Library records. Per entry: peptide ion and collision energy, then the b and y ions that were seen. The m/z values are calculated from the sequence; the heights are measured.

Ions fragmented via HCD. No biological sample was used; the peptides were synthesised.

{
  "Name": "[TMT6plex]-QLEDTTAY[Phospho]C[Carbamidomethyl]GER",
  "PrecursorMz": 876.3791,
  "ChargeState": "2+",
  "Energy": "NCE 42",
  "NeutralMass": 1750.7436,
  "data": [[175.119, 72, "y1"], [304.162, 15, "y2"], [358.229, 100, "b1"], [361.183, 19, "y3"], [471.313, 24, "b2"], [521.214, 7, "y4"], [600.355, 20, "b3"], [715.382, 33, "b4"], [816.430, 10, "b5"], [835.280, 6, "y6"], [917.478, 10, "b6"], [988.515, 7, "b7"], [1037.376, 11, "y8"]]
}

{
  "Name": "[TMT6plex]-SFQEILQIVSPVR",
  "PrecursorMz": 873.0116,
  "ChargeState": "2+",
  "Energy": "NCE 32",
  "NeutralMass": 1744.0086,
  "data": [[175.119, 72, "y1"], [274.187, 1, "y2"], [317.202, 91, "b1"], [371.240, 41, "y3"], [458.272, 63, "y4"], [464.271, 55, "b2"], [557.341, 37, "y5"], [592.329, 52, "b3"], [670.425, 33, "y6"], [721.372, 100, "b4"], [798.483, 45, "y7"], [834.456, 96, "b5"], [911.567, 64, "y8"], [947.540, 64, "b6"], [1024.651, 56, "y9"], [1075.599, 76, "b7"], [1153.694, 41, "y10"], [1188.683, 48, "b8"], [1281.753, 35, "y11"], [1287.751, 43, "b9"], [1374.783, 28, "b10"], [1428.821, 43, "y12"], [1570.904, 13, "b12"]]
}

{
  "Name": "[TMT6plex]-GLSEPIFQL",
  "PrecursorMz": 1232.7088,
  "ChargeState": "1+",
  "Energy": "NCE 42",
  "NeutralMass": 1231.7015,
  "data": [[132.102, 1, "y1"], [260.160, 2, "y2"], [287.192, 100, "b1"], [400.276, 85, "b2"], [487.308, 83, "b3"], [616.350, 62, "b4"], [713.403, 37, "b5"], [826.487, 6, "b6"]]
}

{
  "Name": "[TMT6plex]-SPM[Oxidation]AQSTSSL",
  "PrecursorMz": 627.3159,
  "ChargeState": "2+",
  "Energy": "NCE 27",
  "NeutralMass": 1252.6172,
  "data": [[132.102, 9, "y1"], [219.134, 54, "y2"], [306.166, 26, "y3"], [317.202, 8, "b1"], [407.214, 11, "y4"], [494.246, 13, "y5"], [561.290, 61, "b3"], [622.304, 6, "y6"], [632.328, 28, "b4"], [760.386, 100, "b5"], [847.418, 42, "b6"], [948.466, 54, "b7"], [1035.498, 30, "b8"], [1122.530, 6, "b9"]]
}

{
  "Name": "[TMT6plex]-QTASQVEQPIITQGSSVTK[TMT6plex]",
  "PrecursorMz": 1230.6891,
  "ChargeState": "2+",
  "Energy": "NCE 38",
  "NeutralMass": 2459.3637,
  "data": [[358.229, 55, "b1"], [376.276, 56, "y1"], [459.276, 47, "b2"], [477.323, 62, "y2"], [530.314, 48, "b3"], [576.392, 22, "y3"], [617.346, 42, "b4"], [663.424, 24, "y4"], [745.404, 100, "b5"], [750.456, 14, "y5"], [807.477, 54, "y6"], [844.473, 57, "b6"], [935.536, 24, "y7"], [973.515, 71, "b7"], [1036.584, 52, "y8"], [1101.574, 75, "b8"], [1149.668, 23, "y9"], [1311.711, 9, "b10"], [1359.804, 43, "y11"], [1424.795, 7, "b11"], [1487.863, 4, "y12"]]
}